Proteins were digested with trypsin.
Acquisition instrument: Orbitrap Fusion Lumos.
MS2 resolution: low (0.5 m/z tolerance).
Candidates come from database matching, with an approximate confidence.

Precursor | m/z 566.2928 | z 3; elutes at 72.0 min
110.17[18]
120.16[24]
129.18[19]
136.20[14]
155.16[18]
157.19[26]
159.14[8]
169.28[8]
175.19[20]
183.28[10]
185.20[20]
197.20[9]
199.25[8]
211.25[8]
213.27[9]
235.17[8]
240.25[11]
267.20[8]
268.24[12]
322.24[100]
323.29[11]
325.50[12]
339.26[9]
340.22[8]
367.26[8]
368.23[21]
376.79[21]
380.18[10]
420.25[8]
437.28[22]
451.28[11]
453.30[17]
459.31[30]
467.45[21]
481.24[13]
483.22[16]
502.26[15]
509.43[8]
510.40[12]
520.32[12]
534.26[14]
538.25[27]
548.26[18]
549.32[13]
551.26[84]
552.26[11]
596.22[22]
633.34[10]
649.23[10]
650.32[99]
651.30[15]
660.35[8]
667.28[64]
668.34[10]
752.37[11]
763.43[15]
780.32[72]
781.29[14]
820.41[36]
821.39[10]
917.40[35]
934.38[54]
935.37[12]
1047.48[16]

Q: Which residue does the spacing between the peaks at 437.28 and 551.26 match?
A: The distance between the peaks is 113.98, which fits the residue mass of asparagine (N), 114.04.

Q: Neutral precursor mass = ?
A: Taking the proton mass 1.00728 off the m/z and then multiplying by 3 gives 1695.857 Da.

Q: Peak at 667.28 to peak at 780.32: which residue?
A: The gap amounts to 113.04; the matching residue is leucine or isoleucine (L/I) at residue mass 113.08.

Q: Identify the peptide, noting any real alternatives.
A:
* ALDTHEIPGIVNDFR, probability 0.99

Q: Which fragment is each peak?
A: 110.17 (imm H) | 120.16 (imm F) | 157.19 (a(2) or y(1)-H2O) | 175.19 (y(1)) | 185.20 (b(2)) | 322.24 (y(2)) | 420.25 (y(3)-NH3) | 437.28 (y(3)) | 459.31 (y(8)++) | 520.32 (b(5)-H2O) | 534.26 (y(4)-NH3) | 538.25 (b(5)) | 551.26 (y(4)) | 552.26 (y(4) iso1) | 633.34 (y(5)-NH3) | 649.23 (b(6)-H2O or y(11)++) | 650.32 (y(5)) | 651.30 (y(5) iso1) | 667.28 (b(6)) | 668.34 (b(6) iso1) | 763.43 (y(6)) | 780.32 (b(7)) | 781.29 (b(7) iso1) | 820.41 (y(7)) | 821.39 (y(7) iso1) | 917.40 (y(8)) | 934.38 (b(9)) | 935.37 (b(9) iso1) | 1047.48 (b(10))

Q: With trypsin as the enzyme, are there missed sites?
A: None were missed.